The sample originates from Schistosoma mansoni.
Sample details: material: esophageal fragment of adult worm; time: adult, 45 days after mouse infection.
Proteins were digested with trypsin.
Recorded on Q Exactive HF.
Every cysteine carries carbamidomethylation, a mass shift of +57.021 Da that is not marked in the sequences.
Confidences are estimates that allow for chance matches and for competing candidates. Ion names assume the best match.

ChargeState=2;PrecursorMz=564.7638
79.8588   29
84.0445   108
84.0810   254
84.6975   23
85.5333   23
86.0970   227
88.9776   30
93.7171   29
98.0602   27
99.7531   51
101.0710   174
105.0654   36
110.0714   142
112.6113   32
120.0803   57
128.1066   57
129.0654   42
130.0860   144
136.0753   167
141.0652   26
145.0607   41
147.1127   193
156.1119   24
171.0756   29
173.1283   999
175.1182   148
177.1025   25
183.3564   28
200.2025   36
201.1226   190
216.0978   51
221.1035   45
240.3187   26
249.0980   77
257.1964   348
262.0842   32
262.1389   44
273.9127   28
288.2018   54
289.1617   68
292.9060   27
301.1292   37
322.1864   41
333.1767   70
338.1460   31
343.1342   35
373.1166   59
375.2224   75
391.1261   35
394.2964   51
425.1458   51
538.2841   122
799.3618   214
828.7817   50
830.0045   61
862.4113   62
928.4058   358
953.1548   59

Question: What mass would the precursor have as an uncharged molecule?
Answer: 1127.513 Da, the result of (m/z minus 1.00728) times 2.

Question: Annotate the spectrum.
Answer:
  173.13 a2+
  928.41 y7+
  84.08 imm K-NH3
  86.10 imm L/I
  799.36 y6+
  147.11 y1+
  201.12 b2+
  136.08 imm Y
  130.09 y1-NH3+
  538.28 y4+
  84.04 imm E-H2O
  375.22 y3+
  373.12 int ETC-H2O
  425.15 int TCY
  262.14 y2+
  391.13 int ETC
  262.08 int TC

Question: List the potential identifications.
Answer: TVETCYIDK, probability 0.99

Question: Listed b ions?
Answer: b2.